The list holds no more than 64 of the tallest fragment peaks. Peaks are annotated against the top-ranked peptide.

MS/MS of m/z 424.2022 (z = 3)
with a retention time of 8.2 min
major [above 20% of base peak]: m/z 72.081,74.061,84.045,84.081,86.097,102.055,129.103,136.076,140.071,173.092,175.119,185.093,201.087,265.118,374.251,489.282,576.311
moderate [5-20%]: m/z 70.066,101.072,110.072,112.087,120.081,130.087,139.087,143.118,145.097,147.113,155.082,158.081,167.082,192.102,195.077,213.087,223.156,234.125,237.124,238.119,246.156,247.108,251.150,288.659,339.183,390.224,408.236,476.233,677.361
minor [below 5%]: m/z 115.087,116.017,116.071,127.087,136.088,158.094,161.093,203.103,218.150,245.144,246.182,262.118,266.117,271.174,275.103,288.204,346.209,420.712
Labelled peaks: 74.061 = Imm-T | 84.045 = Imm-E-H2O | 84.081 = Imm-K-NH3 | 102.055 = a1 | 112.087 = Imm-R-NH3 | 136.076 = Imm-Y | 158.094 = y1-NH3 | 175.119 = y1 | 203.103 = a2 | 213.087 = b2-H2O | 245.144 = y4++ | 246.156 = y2 | 288.659 = y5++ | 339.183 = y6++ | 374.251 = y3 | 420.712 = y7++ | 476.233 = y8-H2O++ | 489.282 = y4 | 576.311 = y5 | 677.361 = y6
Top candidate: ETAEYTSDKAR
Estimated confidence: very strong
Calculated monoisotopic mass: 1269.5837 Da
Mass error: +0.8 ppm
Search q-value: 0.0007
Measured neutral mass: 1269.585 Da
Residues the ladder does not order: E1-E4

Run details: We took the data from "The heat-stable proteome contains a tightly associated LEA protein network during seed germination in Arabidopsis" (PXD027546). The sample material stems from Arabidopsis thaliana. The proteins were cleaved with trypsin. Measured on Q Exactive HF (HCD).